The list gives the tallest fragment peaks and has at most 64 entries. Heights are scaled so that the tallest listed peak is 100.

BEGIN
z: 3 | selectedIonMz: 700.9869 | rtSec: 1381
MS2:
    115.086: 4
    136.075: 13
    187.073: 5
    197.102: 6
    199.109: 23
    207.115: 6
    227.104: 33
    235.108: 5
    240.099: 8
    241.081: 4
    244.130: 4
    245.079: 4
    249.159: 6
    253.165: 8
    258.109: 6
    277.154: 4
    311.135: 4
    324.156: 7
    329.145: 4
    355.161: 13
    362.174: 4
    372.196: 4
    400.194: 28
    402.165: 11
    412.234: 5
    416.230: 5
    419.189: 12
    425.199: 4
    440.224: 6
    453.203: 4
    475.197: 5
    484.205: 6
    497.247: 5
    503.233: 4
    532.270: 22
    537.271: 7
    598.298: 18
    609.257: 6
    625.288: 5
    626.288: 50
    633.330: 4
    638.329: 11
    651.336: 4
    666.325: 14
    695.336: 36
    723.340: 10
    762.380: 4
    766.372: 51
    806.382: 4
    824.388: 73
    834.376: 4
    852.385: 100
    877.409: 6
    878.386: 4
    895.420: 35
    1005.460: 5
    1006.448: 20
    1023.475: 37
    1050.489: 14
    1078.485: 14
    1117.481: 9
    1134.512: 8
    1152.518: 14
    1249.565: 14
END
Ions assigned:
419.189  y(3) +RED
532.270  y(4) +L
695.336  y(5) +Y
766.372  y(6) +A
895.420  y(7) +E
1023.475  y(8) +Q
1152.518  y(9) +E
1249.565  y(10) +P
625.288  y(10)^2
187.073  b(2) +GE
400.194  b(4) +GR
497.247  b(5) +P
626.288  b(6) +E
723.340  b(7) +P
362.174  b(7)^2
852.385  b(8) +E
1078.485  b(10) +PE
245.079  y(2)-18
402.165  y(3)-17
877.409  y(7)-18
878.386  y(7)-17
1005.460  y(8)-18
1006.448  y(8)-17
503.233  y(8)-18^2
1134.512  y(9)-18
609.257  b(6)-17
834.376  b(8)-18
372.196  a(4)
598.298  a(6)
824.388  a(8)
1050.489  a(10)
199.109  internal PE-28
227.104  internal PE
235.108  internal AY
240.099  internal EQ-18
249.159  internal YL-28
258.109  internal EQ
277.154  internal YL
311.135  internal QEA-18
324.156  internal PEP
329.145  internal QEA
355.161  internal PEQ
440.224  internal EGRP
484.205  internal EPEQ
136.075  immonium Y
Best match: GEGRPEPEPEQEAYLRED - 99%
Modifications: none; Calculated monoisotopic mass: 2099.9396 Da; Cleavages seen: 13 of 17; Neutral mass: 2099.939 Da

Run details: The biological source of the sample is Oryctolagus cuniculus cuniculus. Pooled sperm membrane protein extracts resolved by 1D SDS-PAGE, 5 gel slices in-gel trypsin digested; nanoLC C18 30-min gradient on TripleTOF 5600, data-dependent acquisition for SWATH spectral library. Recorded for this sample: strain: paternal line R; material: spermatozoa. The peptides come from proteins digested with trypsin. Source instrument: TripleTOF 5600.